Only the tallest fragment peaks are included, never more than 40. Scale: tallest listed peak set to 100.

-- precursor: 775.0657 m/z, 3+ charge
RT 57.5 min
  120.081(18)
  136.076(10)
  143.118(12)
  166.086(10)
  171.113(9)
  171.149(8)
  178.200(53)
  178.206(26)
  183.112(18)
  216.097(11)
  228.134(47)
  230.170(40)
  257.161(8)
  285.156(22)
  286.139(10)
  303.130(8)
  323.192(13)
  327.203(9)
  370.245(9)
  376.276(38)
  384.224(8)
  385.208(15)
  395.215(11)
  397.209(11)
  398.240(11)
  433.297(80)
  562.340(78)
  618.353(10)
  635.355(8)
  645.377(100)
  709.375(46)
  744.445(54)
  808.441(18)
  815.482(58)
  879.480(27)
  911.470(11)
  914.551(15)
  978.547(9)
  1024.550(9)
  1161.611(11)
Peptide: GAVVGIDLGTTNSC(+57.02)VAVM(+15.99)EGK(+229.16)
Posterior probability: 0.99
PTMs: carbamidomethylation on C14, oxidation on M18 and a TMT 6/10/11-plex tag on K21; Calculated monoisotopic mass: 2322.1762 Da; Intensity explained: 69%; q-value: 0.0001; Protein: Stress-70 protein, mitochondrial (Hspa9, P38647); Protein's organism: Mus musculus; Measured neutral mass: 2322.175 Da; Residues whose order the peaks leave open: G1-V3, I6-C14
Fragment assignments:
ion	m/z
b3	228.13
cleaved tag	230.17
GID internal	286.14
TNS internal	303.13
b4	327.20
y1	376.28
b5	384.22
VGID internal	385.21
y2	433.30
y3	562.34
y4-64	645.38
y4	709.38
y5-64	744.45
y5	808.44
y6-64	815.48
y6	879.48
y7-64	914.55
y7	978.55
y9-64	1161.61

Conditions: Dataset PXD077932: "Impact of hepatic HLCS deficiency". Sampled organism(s): Mus musculus. The sample: run type: fraction series; material: liver; genotype: Hlcs floxed; time: 24 h fasted; tmt mix: eGFP-injected control and iCre-injected Hlcs liver knockout; fraction: 17. The digest was prepared with trypsin. Spectra were acquired by HCD fragmentation; the instrument was Orbitrap Fusion Lumos.